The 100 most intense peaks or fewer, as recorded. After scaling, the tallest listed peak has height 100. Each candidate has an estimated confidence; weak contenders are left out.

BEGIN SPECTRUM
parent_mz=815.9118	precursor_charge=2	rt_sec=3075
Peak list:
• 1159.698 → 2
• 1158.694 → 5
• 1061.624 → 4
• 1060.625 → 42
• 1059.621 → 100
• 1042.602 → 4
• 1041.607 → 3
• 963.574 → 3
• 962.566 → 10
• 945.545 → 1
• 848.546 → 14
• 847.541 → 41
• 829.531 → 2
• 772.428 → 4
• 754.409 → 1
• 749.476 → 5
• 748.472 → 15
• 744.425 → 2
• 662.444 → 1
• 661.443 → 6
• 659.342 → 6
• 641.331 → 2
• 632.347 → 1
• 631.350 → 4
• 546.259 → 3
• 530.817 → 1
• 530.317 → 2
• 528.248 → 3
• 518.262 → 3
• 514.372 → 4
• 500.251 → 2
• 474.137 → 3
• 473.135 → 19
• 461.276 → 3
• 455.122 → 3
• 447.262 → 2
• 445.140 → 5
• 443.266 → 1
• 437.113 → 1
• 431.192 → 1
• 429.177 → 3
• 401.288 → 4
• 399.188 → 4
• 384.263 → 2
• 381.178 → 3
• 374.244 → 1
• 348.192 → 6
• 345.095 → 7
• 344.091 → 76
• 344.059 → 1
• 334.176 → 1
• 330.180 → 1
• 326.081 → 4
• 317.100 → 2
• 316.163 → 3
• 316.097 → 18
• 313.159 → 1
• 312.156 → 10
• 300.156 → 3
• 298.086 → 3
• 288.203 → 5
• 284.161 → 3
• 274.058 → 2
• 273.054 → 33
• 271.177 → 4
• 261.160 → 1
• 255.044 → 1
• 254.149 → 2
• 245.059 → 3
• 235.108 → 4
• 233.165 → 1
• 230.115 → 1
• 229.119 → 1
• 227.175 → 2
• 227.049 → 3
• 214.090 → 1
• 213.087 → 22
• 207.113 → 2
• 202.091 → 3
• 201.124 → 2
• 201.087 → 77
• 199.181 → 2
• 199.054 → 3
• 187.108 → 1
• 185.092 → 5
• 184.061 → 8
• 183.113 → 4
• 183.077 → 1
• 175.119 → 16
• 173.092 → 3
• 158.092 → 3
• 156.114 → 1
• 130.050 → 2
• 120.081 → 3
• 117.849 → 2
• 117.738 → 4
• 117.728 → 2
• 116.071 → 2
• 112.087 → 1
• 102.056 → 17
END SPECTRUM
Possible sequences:
1. C[Pyro-carbamidomethyl]EAEVPDVSFLLLR | 75%
2. another sequence or form | 25%
Annotated peaks: immonium E = 102.056 | immonium R-17 = 112.087 | immonium F = 120.081 | y1-17 = 158.092 | int(EA-28) = 173.092 | y1 = 175.119 | int(EA-18) = 183.077 | int(PD-28) = 185.092 | int(VS) = 187.108 | int(LL-28) = 199.181 | int(EA) = 201.087 | int(EV-28) = 201.124 | int(EA) isotope = 202.091 | int(SF-28) = 207.113 | int(PD) = 213.087 | int(PD) isotope = 214.090 | int(LL) = 227.175 | int(EV) = 229.119 | int(FL-28) = 233.165 | int(SF) = 235.108 | a2 = 245.059 | b2-18 = 255.044 | int(FL) = 261.160 | y2-17 = 271.177 | b2 = 273.054 | b2 isotope = 274.058 | y2 = 288.203 | int(AEV) = 300.156 | int(VPD) = 312.156 | int(VPD) isotope = 313.159 | a3 = 316.097 | int(VSF-18) = 316.163 | a3 isotope = 317.100 | b3-18 = 326.081 | int(SFL-18) = 330.180 | int(VSF) = 334.176 | b3 = 344.091 | b3 isotope = 345.095 | int(SFL) = 348.192 | int(FLL) = 374.244 | y3-17 = 384.263 | int(PDVS) = 399.188 | y3 = 401.288 | a4 = 445.140 | int(VSFL) = 447.262 | b4-18 = 455.122 | int(SFLL) = 461.276 | b4 = 473.135 | b4 isotope = 474.137 | y4 = 514.372 | y9^2 = 530.317 | y9^2 isotope = 530.817 | int(PDVSF) = 546.259 | int(PDVSFL) = 659.342 | y5 = 661.443 | y5 isotope = 662.444 | y6 = 748.472 | y6 isotope = 749.476 | y7-18 = 829.531 | y7 = 847.541 | y7 isotope = 848.546 | y8-17 = 945.545 | y8 = 962.566 | y8 isotope = 963.574 | y9-18 = 1041.607 | y9-17 = 1042.602 | y9 = 1059.621 | y9 isotope = 1060.625 | y9 2nd isotope = 1061.624 | y10 = 1158.694 | y10 isotope = 1159.698

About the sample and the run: Digest: trypsin. Acquired on Q Exactive with HCD.